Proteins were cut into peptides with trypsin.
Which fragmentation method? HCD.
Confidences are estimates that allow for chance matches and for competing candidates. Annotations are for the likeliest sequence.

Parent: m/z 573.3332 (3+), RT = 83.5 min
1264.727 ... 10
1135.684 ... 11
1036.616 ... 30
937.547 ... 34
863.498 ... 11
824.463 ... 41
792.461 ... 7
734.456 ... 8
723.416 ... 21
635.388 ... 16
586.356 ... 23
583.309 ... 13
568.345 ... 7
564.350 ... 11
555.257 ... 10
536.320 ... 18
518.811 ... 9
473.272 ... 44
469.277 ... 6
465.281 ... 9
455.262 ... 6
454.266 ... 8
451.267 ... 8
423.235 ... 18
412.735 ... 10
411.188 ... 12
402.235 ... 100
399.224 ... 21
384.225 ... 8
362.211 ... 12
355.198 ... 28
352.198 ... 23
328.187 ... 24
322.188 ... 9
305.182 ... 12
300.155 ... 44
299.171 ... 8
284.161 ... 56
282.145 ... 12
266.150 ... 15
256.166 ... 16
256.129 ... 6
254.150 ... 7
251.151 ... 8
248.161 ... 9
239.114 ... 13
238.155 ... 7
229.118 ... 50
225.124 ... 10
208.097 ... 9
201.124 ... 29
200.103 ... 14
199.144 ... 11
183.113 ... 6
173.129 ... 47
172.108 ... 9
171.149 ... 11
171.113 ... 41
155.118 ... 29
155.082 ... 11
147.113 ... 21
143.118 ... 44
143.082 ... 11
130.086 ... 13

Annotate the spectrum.
147.113,y1
248.161,y2
305.182,y3
402.235,y4
473.272,y5
586.356,y6
723.416,y7
362.211,y7^2+
824.463,y8
412.735,y8^2+
937.547,y9
469.277,y9^2+
1036.616,y10
518.811,y10^2+
1135.684,y11
568.345,y11^2+
1264.727,y12
284.161,b2
355.198,b3
454.266,b4
583.309,b5
130.086,y1-NH3
384.225,y4-H2O
455.262,y5-H2O
266.150,b2-H2O
256.166,a2
143.118,int. AV-CO
155.082,int. PG
171.113,int. AV
171.149,int. VV-CO
172.108,int. QA-CO
199.144,int. VV
200.103,int. QA
201.124,int. VE-CO
229.118,int. VE
239.114,int. TH
251.151,int. HL
256.129,int. PGT
282.145,int. AVE-H2O
299.171,int. QAV
300.155,int. AVE
322.188,int. HLA
328.187,int. VEV
352.198,int. ITH
399.224,int. AVEV
423.235,int. THLA
451.267,int. VITH
465.281,int. ITHL

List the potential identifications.
(+42.01)-LQAVEVVITHLAPGTK
Probability: 99%
Could also be: -